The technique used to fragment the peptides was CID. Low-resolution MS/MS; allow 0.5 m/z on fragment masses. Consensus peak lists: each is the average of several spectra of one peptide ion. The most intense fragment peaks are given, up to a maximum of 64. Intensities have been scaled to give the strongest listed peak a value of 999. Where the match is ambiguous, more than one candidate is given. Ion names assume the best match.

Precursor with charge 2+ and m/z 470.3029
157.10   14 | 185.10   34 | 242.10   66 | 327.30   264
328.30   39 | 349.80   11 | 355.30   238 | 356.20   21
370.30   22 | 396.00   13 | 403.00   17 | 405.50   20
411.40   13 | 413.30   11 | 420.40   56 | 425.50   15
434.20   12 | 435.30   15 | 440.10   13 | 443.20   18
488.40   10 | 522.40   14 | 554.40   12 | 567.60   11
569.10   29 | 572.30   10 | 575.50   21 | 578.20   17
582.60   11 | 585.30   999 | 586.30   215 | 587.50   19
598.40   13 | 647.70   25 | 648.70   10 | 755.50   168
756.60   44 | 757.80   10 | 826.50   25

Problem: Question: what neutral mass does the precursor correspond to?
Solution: Subtract 1.00728 from the m/z and multiply the result by 2: 938.591 Da.

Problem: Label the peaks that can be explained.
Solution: 585.30 y5+, 755.50 y7+ +GI, 826.50 y8+ +A, 185.10 b2+ +IA, 242.10 b3+ +G, 355.30 b4+ +I, 327.30 a4+, 356.20 b4+ iso1, 586.30 y5+ iso1, 756.60 y7+ iso1

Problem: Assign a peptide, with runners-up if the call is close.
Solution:
- IAGIPLTVR	confident, 99%

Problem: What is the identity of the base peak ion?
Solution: The peak at m/z 585.30 is y5+: the last 5 residues (PLTVR), charge 1+.

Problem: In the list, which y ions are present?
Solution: y5, y7 and y8.